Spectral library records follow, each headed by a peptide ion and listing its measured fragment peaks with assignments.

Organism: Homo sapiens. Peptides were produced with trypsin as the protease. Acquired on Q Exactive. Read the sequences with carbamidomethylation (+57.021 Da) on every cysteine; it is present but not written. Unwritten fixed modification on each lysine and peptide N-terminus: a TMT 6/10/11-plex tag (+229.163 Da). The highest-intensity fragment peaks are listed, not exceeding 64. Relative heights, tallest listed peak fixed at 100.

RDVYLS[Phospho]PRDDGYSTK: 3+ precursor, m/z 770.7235
(1110.521 7),(1109.522 7),(1028.026 24),(1027.530 11),
(1019.017 11),(1014.494 9) (y7),(1010.505 4),(945.534 19) (b6-H3PO4),
(928.508 7),(927.961 5),(913.958 7) (y14-H3PO4^2),(910.387 4),
(899.465 9) (y6),(856.447 7) (y13-H3PO4^2),(848.519 9),(784.438 33) (y5),
(763.432 9) (b4),(746.401 11) (b4-NH3),(744.066 7),(738.063 45) (parent-H3PO4^3),
(735.434 8) (a4),(732.387 29),(721.931 16),(714.873 19) (b10-H3PO4^2),
(706.361 17),(657.362 7) (b9-H3PO4^2),(648.849 5),(634.327 36) (y9^2),
(621.372 4),(608.856 5),(591.367 6),(588.978 4),
(583.339 9) (b3-NH3),(578.840 5),(564.356 18) (y3),(556.318 5),
(529.320 4),(501.297 10) (b2),(484.271 13) (b2-NH3),(484.216 9) (internal-PRDD),
(477.324 11) (y2),(463.307 19),(444.772 6),(395.924 5),
(386.272 10) (b1),(376.275 26) (y1),(344.249 19),(342.130 5),
(248.180 21),(230.170 100) (cleaved tag),(195.076 4),(188.159 15),
(176.159 21),(175.156 10),(175.119 6),(169.097 5),
(167.081 7),(159.133 5),(158.136 7),(141.102 5),
(136.076 16) (immonium Y),(115.086 5),(112.087 5) (immonium R-NH3),(110.071 8)
Confidence in the match: 99%

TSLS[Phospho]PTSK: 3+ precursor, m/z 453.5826
(712.419 2),(600.354 13) (b4-H3PO4),(574.339 6),(572.359 7),
(564.354 26) (y3),(548.359 5),(546.344 4) (y3-H2O),(531.333 8) (b3),
(528.335 3),(520.328 1),(513.322 2) (b3-H2O),(503.338 10) (a3),
(501.322 2),(475.343 2),(473.328 6),(463.307 48) (y2),
(462.306 3),(445.296 2) (y2-H2O),(435.275 7),(418.249 46) (b2),
(417.266 2),(414.920 2),(402.254 2),(400.239 8) (b2-H2O),
(390.254 12) (a2),(388.238 2),(376.728 3),(376.275 27) (y1),
(375.272 2),(374.223 3),(356.713 3),(348.198 3),
(335.209 100),(334.709 2),(331.217 18) (b1),(326.204 6),
(321.194 3),(304.165 2),(303.223 6) (a1),(287.192 3),
(286.683 12),(277.678 6),(268.129 1),(252.170 4),
(250.118 2),(248.180 7),(245.165 2),(230.170 29) (cleaved tag),
(224.138 2),(222.123 2),(205.133 2),(188.159 4),
(187.123 2),(176.159 4),(175.156 3),(171.112 3),
(167.081 10),(155.118 4),(139.086 5),(138.091 9),
(136.076 4),(122.060 6),(111.091 3),(110.071 3)
Confidence in the match: 99%